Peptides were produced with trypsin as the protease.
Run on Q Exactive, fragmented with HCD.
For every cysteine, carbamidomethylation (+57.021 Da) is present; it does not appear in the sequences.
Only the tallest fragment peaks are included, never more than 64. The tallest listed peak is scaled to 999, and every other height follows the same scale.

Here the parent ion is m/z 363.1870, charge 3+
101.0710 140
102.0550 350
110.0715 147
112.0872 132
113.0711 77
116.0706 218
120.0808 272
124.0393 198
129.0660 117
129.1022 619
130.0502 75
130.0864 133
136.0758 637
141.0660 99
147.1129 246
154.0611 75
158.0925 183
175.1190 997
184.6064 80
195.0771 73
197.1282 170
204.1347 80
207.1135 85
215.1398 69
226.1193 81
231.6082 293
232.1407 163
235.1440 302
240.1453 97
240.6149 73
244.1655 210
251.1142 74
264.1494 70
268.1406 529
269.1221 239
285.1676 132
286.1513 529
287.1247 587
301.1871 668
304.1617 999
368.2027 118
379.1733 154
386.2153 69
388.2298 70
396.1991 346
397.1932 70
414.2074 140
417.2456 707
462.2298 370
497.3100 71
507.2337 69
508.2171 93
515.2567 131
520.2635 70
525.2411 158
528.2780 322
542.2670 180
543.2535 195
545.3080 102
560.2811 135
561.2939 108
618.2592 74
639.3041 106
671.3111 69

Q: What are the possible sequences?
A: ERQEQLER, probability 0.99

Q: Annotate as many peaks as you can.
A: 304.1617 y2, 175.1190 y1, 417.2456 y3, 268.1406 b2-H2O, 286.1513 b2, 102.0550 a1, 396.1991 b3-H2O, 528.2780 y4-NH3, 269.1221 b2-NH3, 543.2535 b4, 158.0925 y1-NH3, 542.2670 int RQEQ, 525.2411 b4-H2O, 101.0710 Q immonium, 414.2074 b3, 112.0872 R-NH3 immonium, 285.1676 int RQ, 515.2567 a4, 545.3080 y4, 264.1494 y4-H2O++, 386.2153 a3, 671.3111 b5